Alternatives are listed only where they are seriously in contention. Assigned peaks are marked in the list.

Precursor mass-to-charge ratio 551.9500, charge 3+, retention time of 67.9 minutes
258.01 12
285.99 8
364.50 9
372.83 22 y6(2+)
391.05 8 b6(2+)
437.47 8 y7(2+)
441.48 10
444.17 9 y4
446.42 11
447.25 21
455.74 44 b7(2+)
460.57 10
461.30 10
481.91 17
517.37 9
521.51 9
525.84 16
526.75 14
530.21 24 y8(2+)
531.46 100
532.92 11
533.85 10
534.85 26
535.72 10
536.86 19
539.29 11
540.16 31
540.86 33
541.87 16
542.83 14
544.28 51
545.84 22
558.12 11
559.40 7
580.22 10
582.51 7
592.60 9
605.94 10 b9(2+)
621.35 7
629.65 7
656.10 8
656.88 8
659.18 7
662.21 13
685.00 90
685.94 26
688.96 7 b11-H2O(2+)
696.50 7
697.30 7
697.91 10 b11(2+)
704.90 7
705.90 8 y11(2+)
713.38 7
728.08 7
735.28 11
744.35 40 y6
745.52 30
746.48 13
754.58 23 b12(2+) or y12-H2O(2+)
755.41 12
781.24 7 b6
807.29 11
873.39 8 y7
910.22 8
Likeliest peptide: QDHLTWEWNLAIK
Match confidence: 0.99
Close rivals: n/a
PTMs: none
Calculated mass: 1652.8311 Da
Mass error: -1.8 ppm
Cleavages seen: 6 of 12
Observed mass: 1652.828 Da

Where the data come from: Cleavage enzyme: trypsin. For these spectra the fragmentation method was CID. Fragments were measured at unit resolution, so match them within 0.5 m/z.